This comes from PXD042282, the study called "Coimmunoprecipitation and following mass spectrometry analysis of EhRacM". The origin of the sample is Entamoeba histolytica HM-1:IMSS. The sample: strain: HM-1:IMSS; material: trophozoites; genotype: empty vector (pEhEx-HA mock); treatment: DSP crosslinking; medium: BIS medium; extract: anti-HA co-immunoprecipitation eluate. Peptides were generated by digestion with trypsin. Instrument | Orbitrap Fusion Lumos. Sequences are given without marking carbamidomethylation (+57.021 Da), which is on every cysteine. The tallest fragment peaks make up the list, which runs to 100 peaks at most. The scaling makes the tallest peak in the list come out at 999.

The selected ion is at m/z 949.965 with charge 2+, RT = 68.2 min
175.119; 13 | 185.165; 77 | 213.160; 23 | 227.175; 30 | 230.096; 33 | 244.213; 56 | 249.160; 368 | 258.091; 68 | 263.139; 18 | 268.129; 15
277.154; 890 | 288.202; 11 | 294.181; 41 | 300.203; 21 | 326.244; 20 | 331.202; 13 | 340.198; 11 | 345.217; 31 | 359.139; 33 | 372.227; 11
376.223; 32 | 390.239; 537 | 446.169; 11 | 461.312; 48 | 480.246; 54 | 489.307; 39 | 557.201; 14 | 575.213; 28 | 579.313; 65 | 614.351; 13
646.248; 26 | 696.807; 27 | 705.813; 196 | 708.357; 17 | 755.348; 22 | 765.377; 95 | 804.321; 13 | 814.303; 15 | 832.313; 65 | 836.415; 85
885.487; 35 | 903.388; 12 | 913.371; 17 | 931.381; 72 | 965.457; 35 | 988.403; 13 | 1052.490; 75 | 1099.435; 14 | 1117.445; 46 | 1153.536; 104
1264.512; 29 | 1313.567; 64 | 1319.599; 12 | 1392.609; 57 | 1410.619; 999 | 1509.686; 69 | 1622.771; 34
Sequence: YILVPCTSEAGEVGEFK
Conf.: high
Modified residues: only the fixed ones; Calculated mass: 1897.9132 Da; Share of listed intensity explained: 88%; Backbone bonds with an ion: 13 of 16; Source protein: Calpain large subunit domain III containing protein (EHI_146330, C4M9C0); Observed mass: 1897.915 Da
Peak assignments: 1410.62 -> y13+, 277.15 -> b2+, 390.24 -> b3+, 249.16 -> a2+, 705.81 -> y13++, 1153.54 -> y11+, 765.38 -> y7+, 836.42 -> y8+, 185.17 -> internal-LV-CO, 1052.49 -> y10+, 1509.69 -> y14+, 258.09 -> internal-PC, 579.31 -> y5+, 1313.57 -> y12+, 1392.61 -> y13-H2O+, 480.25 -> y4+, 461.31 -> a4+, 294.18 -> y2+, 489.31 -> b4+, 965.46 -> y9+, 1622.77 -> y15+, 359.14 -> internal-PCT, 230.10 -> internal-PC-CO, 227.18 -> internal-IL, 575.21 -> internal-PCTSE, 696.81 -> y13-H2O++, 646.25 -> internal-PCTSEA, 213.16 -> internal-LV, 755.35 -> y14++, 326.24 -> internal-ILV, 708.36 -> y6+, 446.17 -> internal-PCTS, 372.23 -> b3-H2O+